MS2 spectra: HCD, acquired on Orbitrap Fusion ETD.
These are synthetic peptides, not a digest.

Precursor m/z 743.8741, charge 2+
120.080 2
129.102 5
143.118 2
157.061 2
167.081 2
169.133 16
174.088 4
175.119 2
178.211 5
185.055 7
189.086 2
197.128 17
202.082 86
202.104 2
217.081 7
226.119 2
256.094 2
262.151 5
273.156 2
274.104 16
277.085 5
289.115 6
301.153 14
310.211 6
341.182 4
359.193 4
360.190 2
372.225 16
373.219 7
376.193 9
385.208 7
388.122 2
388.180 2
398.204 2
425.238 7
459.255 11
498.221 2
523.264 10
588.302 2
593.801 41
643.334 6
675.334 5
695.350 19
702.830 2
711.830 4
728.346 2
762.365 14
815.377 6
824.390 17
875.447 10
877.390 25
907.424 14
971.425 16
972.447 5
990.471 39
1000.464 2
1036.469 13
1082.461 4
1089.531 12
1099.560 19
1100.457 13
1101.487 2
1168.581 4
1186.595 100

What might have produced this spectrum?
1. SNVPVLDSSESPQK (99%)

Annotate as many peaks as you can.
* 129.102 = y1-H2O
* 169.133 = internal-VP-CO
* 174.088 = a2
* 185.055 = b2-NH3
* 189.086 = internal-SE-CO
* 197.128 = internal-VP
* 202.082 = b2
* 217.081 = internal-SE
* 226.119 = internal-PQ
* 273.156 = a3
* 301.153 = b3
* 310.211 = internal-PVL
* 372.225 = y3
* 398.204 = b4
* 425.238 = internal-PVLD
* 459.255 = y4
* 588.302 = y5
* 593.801 = y11++
* 643.334 = y12++
* 675.334 = y6
* 762.365 = y7
* 877.390 = y8
* 990.471 = y9
* 1089.531 = y10
* 1168.581 = y11-H2O
* 1186.595 = y11

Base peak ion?
m/z 1186.595 corresponds to y11, i.e. the last 11 residues (PVLDSSESPQK), charge 1+.

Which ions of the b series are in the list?
b2, b3 and b4.

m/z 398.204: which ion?
The identity of the m/z 398.204 peak is b4: the first 4 residues (SNVP), charge 1+.

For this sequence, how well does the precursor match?
The error is +1.7 ppm, given a calculated m/z of 743.8728.